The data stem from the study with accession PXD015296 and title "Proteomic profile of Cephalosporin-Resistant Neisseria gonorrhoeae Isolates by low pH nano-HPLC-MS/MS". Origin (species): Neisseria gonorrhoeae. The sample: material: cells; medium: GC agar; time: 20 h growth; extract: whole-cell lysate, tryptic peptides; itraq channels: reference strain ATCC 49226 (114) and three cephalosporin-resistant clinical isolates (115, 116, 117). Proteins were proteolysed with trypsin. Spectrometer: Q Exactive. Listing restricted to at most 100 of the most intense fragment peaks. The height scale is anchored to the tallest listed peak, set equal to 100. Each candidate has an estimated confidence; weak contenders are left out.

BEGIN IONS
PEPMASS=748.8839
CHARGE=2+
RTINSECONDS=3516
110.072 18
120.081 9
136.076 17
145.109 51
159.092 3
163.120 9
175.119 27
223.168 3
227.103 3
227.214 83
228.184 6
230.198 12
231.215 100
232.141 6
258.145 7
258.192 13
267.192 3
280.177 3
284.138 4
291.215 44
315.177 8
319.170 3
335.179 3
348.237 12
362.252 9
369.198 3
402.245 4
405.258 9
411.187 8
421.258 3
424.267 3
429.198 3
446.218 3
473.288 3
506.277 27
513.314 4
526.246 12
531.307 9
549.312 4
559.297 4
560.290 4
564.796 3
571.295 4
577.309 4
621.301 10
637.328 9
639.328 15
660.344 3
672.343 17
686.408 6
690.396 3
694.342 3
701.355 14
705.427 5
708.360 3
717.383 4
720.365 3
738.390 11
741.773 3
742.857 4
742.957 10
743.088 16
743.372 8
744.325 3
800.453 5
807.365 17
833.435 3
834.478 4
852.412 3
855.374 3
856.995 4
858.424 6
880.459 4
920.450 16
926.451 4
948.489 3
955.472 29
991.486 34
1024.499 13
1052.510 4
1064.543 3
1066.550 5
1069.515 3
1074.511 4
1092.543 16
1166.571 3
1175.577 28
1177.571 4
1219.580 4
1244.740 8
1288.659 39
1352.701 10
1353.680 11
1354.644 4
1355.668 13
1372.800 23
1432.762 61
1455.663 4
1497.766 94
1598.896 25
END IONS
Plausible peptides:
1) [iTRAQ4plex]-LM[Oxidation]TALGEDVTMR, 99%
Elemental formula: C59[13C]3H109N16[15N]O21S2 | Calculated monoisotopic mass: 1495.7496 Da | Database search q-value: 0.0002
Matched peaks: 175.119 y_1 +R, 621.301 y_5, 807.365 y_7 +GE, 920.450 y_8 +L, 1092.543 y_10 +TA, 258.192 b_1 +[iTRAQ4plex]-L, 506.277 b_3 +M[Oxidation]T, 577.309 b_4 +A, 690.396 b_5 +L, 991.486 b_8 +GED, 1074.511 y_10-H2O, 1175.577 y_11-CH4SO, 513.314 b_4-CH4SO, 559.297 b_4-H2O, 230.198 a_1, 145.109 whole tag